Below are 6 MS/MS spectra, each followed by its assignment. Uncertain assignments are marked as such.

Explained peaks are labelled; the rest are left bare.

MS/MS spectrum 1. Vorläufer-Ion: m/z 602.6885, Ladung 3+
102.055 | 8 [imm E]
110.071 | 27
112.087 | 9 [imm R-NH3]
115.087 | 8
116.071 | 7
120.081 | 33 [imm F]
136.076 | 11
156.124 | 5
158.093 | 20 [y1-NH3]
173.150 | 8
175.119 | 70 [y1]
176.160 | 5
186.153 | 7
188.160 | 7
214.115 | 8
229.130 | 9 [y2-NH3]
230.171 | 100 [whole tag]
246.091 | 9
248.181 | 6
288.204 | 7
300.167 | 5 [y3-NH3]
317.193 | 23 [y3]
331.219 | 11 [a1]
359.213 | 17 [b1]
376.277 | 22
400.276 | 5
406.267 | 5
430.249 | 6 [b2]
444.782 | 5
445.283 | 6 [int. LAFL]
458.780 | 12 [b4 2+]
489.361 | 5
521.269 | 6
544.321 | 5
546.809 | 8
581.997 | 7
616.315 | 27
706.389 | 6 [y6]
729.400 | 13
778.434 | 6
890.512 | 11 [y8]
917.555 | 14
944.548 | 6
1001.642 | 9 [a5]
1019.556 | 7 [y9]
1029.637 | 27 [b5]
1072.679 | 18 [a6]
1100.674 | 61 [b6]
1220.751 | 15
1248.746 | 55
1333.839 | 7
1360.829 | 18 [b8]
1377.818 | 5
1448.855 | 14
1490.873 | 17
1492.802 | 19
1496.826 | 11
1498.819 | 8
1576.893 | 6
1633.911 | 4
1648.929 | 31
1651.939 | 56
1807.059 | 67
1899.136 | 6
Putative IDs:
1. (tmt)-EAK(tmt)ELAFLEAAR	0.99
Chemical formula: C76[13C]8H138N18[15N]2O23 | Stretches of unproven order: F7-L8

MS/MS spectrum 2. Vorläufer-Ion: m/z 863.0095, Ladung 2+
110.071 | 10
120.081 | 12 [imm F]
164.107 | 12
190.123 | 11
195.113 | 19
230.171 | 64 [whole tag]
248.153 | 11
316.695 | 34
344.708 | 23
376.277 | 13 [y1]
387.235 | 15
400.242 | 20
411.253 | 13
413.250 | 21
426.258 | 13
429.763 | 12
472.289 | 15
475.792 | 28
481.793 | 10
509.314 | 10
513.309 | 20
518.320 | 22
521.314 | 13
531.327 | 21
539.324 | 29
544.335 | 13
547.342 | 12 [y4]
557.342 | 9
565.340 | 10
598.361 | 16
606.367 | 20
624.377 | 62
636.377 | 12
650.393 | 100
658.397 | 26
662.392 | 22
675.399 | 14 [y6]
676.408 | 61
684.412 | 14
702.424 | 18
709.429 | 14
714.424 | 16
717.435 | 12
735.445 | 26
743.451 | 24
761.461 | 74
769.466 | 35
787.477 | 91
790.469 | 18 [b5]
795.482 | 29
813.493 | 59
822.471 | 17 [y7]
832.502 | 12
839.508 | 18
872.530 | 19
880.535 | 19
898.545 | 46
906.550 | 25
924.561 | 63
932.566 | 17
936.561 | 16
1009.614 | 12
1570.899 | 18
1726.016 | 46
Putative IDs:
1. (ac)-SVFGK(tmt)LFGAGGGK(tmt)	0.90
Chemical formula: C75[13C]8H131N17[15N]2O20 | Stretches of unproven order: S1-K5, G8-A9

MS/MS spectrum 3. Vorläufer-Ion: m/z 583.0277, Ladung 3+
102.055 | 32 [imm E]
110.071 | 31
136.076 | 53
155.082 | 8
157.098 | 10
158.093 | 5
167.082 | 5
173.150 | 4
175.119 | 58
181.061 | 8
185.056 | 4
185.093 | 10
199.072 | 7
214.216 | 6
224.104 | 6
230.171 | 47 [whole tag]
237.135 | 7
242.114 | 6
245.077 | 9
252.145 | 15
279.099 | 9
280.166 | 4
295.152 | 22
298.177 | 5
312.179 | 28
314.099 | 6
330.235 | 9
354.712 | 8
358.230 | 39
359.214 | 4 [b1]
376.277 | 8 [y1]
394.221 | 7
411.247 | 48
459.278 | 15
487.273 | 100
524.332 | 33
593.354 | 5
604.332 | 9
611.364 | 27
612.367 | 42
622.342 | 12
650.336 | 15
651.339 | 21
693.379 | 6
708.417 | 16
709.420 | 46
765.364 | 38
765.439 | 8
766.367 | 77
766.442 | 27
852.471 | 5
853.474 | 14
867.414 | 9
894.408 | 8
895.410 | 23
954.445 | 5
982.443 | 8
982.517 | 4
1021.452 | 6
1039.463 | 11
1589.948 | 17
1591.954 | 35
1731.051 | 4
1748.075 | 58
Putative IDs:
1. (tmt)-ENLSK(tmt)VNQK(tmt)	0.45

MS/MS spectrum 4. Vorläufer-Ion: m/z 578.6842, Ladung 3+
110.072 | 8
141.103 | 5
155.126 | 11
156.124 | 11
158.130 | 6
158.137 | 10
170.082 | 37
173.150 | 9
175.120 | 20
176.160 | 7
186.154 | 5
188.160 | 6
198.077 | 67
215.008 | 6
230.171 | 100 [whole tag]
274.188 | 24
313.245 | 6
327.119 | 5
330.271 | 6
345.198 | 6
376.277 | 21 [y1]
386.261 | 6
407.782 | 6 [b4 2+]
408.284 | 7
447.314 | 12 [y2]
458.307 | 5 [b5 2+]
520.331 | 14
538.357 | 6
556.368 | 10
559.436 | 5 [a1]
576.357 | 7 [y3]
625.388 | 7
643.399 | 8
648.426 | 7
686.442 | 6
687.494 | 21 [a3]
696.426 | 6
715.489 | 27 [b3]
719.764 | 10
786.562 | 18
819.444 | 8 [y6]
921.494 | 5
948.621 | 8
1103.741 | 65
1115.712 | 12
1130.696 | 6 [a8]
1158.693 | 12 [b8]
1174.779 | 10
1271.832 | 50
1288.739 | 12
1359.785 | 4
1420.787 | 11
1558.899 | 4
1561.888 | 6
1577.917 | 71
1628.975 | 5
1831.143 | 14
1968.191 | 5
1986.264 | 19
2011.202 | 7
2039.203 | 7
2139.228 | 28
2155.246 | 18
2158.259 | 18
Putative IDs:
1. (tmt)-K(tmt)GAVTGGEEAK(tmt)	0.90
Chemical formula: C67[13C]12H135N16[15N]3O23 | Stretches of unproven order: K1-A3, G6-E8

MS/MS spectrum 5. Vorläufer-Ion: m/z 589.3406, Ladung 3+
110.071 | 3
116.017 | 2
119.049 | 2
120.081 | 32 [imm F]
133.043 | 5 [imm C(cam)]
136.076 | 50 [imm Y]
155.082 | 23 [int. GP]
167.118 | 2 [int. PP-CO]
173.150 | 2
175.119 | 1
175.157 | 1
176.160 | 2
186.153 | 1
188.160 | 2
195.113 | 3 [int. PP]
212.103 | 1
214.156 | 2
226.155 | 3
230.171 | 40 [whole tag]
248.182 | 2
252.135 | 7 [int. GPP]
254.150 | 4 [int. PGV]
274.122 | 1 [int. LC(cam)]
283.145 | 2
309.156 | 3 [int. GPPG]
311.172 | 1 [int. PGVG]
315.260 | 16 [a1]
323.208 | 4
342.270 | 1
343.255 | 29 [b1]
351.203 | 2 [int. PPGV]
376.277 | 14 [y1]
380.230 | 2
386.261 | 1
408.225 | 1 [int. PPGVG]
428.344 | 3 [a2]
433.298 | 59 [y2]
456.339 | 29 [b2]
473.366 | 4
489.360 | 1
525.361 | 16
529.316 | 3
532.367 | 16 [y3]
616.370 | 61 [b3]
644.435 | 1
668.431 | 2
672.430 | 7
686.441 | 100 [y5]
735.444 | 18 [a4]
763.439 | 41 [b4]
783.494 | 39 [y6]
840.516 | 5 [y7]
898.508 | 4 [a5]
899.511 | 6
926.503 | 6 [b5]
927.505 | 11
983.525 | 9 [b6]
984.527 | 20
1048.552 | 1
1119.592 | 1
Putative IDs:
1. (tmt)-ILC(cam)FYGPPGVGK(tmt)	0.99
Chemical formula: C78[13C]8H134N16[15N]2O19S | Stretches of unproven order: P8-G9

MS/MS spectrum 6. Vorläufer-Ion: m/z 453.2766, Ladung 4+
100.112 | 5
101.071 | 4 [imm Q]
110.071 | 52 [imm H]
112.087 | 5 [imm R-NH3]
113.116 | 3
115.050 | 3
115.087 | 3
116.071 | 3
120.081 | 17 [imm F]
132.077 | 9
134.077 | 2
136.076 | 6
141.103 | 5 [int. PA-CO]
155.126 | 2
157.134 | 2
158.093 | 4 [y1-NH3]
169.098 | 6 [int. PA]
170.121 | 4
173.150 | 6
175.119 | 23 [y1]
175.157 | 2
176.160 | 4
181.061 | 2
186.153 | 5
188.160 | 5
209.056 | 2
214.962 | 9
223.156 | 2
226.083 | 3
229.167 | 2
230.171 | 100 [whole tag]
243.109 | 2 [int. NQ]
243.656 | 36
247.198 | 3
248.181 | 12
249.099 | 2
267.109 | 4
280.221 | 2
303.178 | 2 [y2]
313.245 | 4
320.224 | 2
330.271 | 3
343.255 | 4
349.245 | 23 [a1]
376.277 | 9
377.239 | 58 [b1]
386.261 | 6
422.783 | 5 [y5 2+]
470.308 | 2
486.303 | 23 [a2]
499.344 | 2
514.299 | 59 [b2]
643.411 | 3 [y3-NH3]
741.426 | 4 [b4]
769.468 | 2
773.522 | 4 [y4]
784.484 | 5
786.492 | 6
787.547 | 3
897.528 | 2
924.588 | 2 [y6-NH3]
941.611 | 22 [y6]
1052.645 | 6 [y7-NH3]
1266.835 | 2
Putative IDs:
1. (tmt)-FHINQPALK(tmt)QR	0.99
Chemical formula: C77[13C]8H138N22[15N]2O19 | Stretches of unproven order: I3-N4, L8-K9

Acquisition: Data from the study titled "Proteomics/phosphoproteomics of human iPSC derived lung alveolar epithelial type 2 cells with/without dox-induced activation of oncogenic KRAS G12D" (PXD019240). Organism(s): Homo sapiens. The proteins had been digested by trypsin. Recorded on Q Exactive HF-X. Fragment peaks have been charge-reduced to 1+ wherever their charge could be determined.